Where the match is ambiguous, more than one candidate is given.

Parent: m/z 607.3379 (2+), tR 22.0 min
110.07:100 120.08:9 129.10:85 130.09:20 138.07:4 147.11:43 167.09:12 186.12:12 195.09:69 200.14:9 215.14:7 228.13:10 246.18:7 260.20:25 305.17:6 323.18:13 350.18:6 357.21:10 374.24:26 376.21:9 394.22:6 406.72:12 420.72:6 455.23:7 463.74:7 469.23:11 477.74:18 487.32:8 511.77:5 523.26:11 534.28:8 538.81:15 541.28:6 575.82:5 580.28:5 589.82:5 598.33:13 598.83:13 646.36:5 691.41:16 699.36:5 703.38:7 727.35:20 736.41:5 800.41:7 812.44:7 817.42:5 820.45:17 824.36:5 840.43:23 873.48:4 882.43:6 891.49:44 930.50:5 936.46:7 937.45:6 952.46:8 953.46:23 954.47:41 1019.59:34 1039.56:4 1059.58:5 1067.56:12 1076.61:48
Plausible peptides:
- HGKAEGFINLK: 99%
Error: -0.2 ppm | Matched intensity: 85% | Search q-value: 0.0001 | From protein: Titin (TTN, Q8WZ42) | Location: 14002-14012 | Stretches of unproven order: none
Ion assignments:
110.07 100 Imm-H
120.08 9 Imm-F
129.10 85 y1-H2O
130.09 20 y1-NH3
138.07 4 ?
147.11 43 y1
167.09 12 a2
186.12 12 int GK
195.09 69 b2
200.14 9 int KA
215.14 7 ?
228.13 10 int IN
246.18 7 ?
260.20 25 y2
305.17 6 b3-H2O
323.18 13 b3
350.18 6 ?
357.21 10 y3-NH3
374.24 26 y3
376.21 9 b4-H2O
394.22 6 b4
406.72 12 ?
420.72 6 b8(2+)
455.23 7 ?
463.74 7 ?
469.23 11 b9-NH3(2+)
477.74 18 b9(2+)
487.32 8 y4
511.77 5 ?
523.26 11 b5
534.28 8 b10(2+)
538.81 15 y10(2+)
541.28 6 ?
575.82 5 ?
580.28 5 b6
589.82 5 ?
598.33 13 prec-H2O(2+)
598.83 13 prec-NH3(2+)
646.36 5 ?
691.41 16 y6
699.36 5 a7
703.38 7 ?
727.35 20 b7
736.41 5 ?
800.41 7 ?
812.44 7 a8
817.42 5 ?
820.45 17 y7
824.36 5 ?
840.43 23 b8
873.48 4 y8-H2O
882.43 6 ?
891.49 44 y8
930.50 5 ?
936.46 7 b9-H2O
937.45 6 b9-NH3
952.46 8 ?
953.46 23 ?
954.47 41 b9
1019.59 34 y9
1039.56 4 a10
1059.58 5 y10-NH3
1067.56 12 b10
1076.61 48 y10

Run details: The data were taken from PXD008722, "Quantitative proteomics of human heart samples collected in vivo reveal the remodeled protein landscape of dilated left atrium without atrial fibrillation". The sample analysed here came from Homo sapiens. The sample: material: right atrium biopsy; clinical group: mitral valve regurgitation; fraction: 4. The proteins had been digested by trypsin. The instrument in this experiment was Q Exactive; ions were fragmented by HCD.